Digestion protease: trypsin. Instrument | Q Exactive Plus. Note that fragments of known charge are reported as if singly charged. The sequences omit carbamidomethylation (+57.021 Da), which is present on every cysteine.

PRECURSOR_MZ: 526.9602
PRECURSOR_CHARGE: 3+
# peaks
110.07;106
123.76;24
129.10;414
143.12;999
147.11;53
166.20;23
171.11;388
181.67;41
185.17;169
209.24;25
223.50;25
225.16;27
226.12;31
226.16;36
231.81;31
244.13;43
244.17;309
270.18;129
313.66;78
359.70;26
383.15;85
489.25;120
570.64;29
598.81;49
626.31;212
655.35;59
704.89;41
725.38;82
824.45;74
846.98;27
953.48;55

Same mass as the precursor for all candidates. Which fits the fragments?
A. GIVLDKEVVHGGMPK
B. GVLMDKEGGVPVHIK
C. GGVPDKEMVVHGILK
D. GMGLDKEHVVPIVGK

A

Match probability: 99%
Ions assigned:
110.07,immonium H
129.10,y1-18
143.12,a2
147.11,y1
171.11,b2
226.16,y2-18
244.13,internal DK
244.17,y2
270.18,b3
313.66,y6^2+
383.15,internal HGGM
489.25,y5
598.81,y11^2+
626.31,y6
655.35,y12^2+
704.89,y13^2+
725.38,y7
824.45,y8
953.48,y9